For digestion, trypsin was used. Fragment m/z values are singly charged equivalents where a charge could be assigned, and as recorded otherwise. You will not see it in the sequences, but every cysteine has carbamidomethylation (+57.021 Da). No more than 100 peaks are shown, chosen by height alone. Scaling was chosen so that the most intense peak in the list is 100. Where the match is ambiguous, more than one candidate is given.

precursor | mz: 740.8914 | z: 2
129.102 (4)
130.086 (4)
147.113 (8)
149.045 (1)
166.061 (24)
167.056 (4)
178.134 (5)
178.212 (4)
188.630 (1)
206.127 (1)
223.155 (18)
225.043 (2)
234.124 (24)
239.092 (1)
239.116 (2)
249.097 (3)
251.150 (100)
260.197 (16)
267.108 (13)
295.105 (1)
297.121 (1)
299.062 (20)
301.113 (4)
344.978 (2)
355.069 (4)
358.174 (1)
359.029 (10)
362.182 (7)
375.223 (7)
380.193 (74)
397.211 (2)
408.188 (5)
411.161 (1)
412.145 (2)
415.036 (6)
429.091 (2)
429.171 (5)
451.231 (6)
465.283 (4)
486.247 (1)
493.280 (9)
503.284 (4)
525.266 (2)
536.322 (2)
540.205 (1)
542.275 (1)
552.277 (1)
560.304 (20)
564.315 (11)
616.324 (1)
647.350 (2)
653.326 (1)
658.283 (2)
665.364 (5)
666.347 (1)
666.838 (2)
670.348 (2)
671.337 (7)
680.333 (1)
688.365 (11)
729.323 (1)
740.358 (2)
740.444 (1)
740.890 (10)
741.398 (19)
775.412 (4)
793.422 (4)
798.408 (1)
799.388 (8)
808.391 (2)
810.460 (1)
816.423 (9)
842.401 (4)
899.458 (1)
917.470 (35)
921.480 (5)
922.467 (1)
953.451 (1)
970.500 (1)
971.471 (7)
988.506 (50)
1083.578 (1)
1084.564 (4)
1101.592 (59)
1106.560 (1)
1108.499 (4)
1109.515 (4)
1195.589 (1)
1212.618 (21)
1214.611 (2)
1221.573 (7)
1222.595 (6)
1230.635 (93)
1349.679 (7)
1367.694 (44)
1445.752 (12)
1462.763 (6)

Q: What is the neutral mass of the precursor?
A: The calculation (m/z − 1.00728) × 2 returns 1479.768 Da.

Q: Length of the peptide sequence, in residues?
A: It has 13 residues.

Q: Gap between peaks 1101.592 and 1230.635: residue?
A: Observed difference: 129.043. Matching residue: glutamate (E). Residue mass: 129.043.

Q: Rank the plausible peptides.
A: LHELATQQGQDLK - almost certain, 99%

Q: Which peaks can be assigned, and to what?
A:
  129.102 y1-H2O
  130.086 y1-NH3
  147.113 y1
  223.155 a2
  239.116 internal HE-CO
  249.097 internal HE-H2O
  251.150 b2
  260.197 y2
  267.108 internal HE
  301.113 internal GQD
  358.174 internal TQQ
  362.182 b3-H2O
  375.223 y3
  380.193 b3
  397.211 b7++
  429.171 internal QGQD
  451.231 internal HELA
  465.283 a4
  493.280 b4
  503.284 y4
  536.322 a5
  560.304 y5
  564.315 b5
  647.350 b6-H2O
  665.364 b6
  670.348 y6-H2O
  671.337 y6-NH3
  688.365 y6
  740.890 precursor++
  775.412 b7-H2O
  793.422 b7
  798.408 y7-H2O
  799.388 y7-NH3
  816.423 y7
  899.458 y8-H2O
  917.470 y8
  921.480 b8
  970.500 y9-H2O
  988.506 y9
  1083.578 y10-H2O
  1084.564 y10-NH3
  1101.592 y10
  1106.560 b10
  1212.618 y11-H2O
  1230.635 y11
  1349.679 y12-H2O
  1367.694 y12

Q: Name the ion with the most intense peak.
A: For m/z 251.150, the assignment is b2: the first 2 residues (LH), charge 1+.

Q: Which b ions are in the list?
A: b2, b3, b4, b5, b6, b7, b8 and b10.

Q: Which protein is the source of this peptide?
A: Integrin-linked protein kinase (LOC118272713, A0A2H1V9X2, Spodoptera frugiperda), residues 148 to 160; number of other genes with the same peptide: 1.